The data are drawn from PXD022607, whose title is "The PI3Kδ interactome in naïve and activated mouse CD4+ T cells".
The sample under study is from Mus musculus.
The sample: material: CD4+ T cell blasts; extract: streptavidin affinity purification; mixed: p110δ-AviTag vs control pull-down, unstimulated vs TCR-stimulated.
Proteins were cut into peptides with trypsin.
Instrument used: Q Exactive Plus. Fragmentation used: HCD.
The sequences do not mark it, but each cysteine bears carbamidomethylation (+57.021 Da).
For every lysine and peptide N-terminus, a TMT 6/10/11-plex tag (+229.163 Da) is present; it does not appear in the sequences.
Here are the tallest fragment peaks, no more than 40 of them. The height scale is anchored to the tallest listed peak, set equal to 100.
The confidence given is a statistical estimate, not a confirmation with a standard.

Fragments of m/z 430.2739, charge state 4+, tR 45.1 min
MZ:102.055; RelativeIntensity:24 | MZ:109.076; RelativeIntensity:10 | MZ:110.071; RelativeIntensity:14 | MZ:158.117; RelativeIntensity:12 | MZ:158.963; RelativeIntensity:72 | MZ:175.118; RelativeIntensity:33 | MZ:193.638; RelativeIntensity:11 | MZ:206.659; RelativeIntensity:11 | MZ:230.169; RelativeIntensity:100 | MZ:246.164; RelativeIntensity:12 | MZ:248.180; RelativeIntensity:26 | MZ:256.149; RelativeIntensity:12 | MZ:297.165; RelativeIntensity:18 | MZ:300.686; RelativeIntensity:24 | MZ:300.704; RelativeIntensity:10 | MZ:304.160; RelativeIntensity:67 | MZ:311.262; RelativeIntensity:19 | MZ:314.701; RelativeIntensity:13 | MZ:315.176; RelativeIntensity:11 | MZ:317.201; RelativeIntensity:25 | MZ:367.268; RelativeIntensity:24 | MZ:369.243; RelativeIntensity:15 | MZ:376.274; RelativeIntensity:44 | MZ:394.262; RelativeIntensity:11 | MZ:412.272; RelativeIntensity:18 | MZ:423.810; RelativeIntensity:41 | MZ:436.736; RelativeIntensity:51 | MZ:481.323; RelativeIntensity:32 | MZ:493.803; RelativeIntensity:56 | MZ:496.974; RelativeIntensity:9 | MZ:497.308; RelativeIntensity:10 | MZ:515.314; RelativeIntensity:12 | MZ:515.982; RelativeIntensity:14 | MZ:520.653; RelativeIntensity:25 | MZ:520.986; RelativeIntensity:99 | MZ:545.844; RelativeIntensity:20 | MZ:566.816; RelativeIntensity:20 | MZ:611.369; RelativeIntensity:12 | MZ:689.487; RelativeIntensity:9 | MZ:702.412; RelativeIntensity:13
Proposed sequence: RLEEDLKK
Match confidence: highly likely
Formula: C68[13C]12H139N16[15N]3O21
Labelled peaks:
MZ:102.055; RelativeIntensity:24; label:imm E | MZ:109.076; RelativeIntensity:10; label:? | MZ:110.071; RelativeIntensity:14; label:? | MZ:158.117; RelativeIntensity:12; label:? | MZ:158.963; RelativeIntensity:72; label:? | MZ:175.118; RelativeIntensity:33; label:? | MZ:193.638; RelativeIntensity:11; label:b1 2+ | MZ:206.659; RelativeIntensity:11; label:? | MZ:230.169; RelativeIntensity:100; label:whole tag | MZ:246.164; RelativeIntensity:12; label:? | MZ:248.180; RelativeIntensity:26; label:? | MZ:256.149; RelativeIntensity:12; label:? | MZ:297.165; RelativeIntensity:18; label:? | MZ:300.686; RelativeIntensity:24; label:? | MZ:300.704; RelativeIntensity:10; label:? | MZ:304.160; RelativeIntensity:67; label:? | MZ:311.262; RelativeIntensity:19; label:? | MZ:314.701; RelativeIntensity:13; label:b3 2+ | MZ:315.176; RelativeIntensity:11; label:? | MZ:317.201; RelativeIntensity:25; label:? | MZ:367.268; RelativeIntensity:24; label:y2 2+ | MZ:369.243; RelativeIntensity:15; label:? | MZ:376.274; RelativeIntensity:44; label:y1 | MZ:394.262; RelativeIntensity:11; label:? | MZ:412.272; RelativeIntensity:18; label:? | MZ:423.810; RelativeIntensity:41; label:y3 2+ | MZ:436.736; RelativeIntensity:51; label:b5 2+ | MZ:481.323; RelativeIntensity:32; label:y4 2+ | MZ:493.803; RelativeIntensity:56; label:? | MZ:496.974; RelativeIntensity:9; label:? | MZ:497.308; RelativeIntensity:10; label:? | MZ:515.314; RelativeIntensity:12; label:? | MZ:515.982; RelativeIntensity:14; label:? | MZ:520.653; RelativeIntensity:25; label:? | MZ:520.986; RelativeIntensity:99; label:? | MZ:545.844; RelativeIntensity:20; label:y5 2+ | MZ:566.816; RelativeIntensity:20; label:? | MZ:611.369; RelativeIntensity:12; label:b3-NH3 | MZ:689.487; RelativeIntensity:9; label:? | MZ:702.412; RelativeIntensity:13; label:?